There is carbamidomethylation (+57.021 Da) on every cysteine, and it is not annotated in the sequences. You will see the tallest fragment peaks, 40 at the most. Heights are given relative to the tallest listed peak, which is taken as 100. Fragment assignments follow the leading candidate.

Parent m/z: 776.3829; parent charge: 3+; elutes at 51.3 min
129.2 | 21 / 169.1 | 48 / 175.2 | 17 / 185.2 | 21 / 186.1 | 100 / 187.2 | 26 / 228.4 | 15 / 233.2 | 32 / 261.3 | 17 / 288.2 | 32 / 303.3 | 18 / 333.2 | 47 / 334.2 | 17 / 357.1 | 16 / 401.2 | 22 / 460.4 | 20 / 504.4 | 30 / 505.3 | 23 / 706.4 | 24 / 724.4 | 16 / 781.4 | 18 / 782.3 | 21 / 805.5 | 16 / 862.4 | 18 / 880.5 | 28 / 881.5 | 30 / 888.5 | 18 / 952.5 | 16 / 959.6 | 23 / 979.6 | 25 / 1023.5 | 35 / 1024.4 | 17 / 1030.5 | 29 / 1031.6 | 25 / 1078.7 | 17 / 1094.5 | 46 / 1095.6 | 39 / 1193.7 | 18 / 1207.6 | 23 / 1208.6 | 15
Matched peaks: 169.1 -> b(2)-NH3 | 175.2 -> y(1) | 186.1 -> b(2) | 303.3 -> y(2) | 333.2 -> b(3) | 504.4 -> y(4) | 706.4 -> y(6) | 805.5 -> y(7) | 862.4 -> y(16) 2+ | 888.5 -> y(17)-H2O 2+ | 952.5 -> y(8) | 1023.5 -> y(9) | 1024.4 -> y(9) iso1 | 1030.5 -> b(10)-H2O | 1094.5 -> y(10) | 1095.6 -> y(10) iso1 | 1207.6 -> y(11) | 1208.6 -> y(11) iso1
Rank 1: GQFISASEIDALAAM[Oxidation]VSDSNKR picked at isotope +1
Match confidence: almost certain, 99%
Not ruled out: nothing close
Chemical formula: C97H160N28O36S; Explained intensity: 54%; Residues whose order the peaks leave open: G1-Q2, I4-A6, S7-A11, S17-D18, S19-N20

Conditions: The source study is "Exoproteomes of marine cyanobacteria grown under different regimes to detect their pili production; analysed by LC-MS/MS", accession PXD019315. Organism of origin: Synechococcus sp. The proteins had been digested by trypsin. How were the spectra acquired? On Orbitrap Fusion, using HCD. Low-resolution MS/MS; allow 0.5 m/z on fragment masses.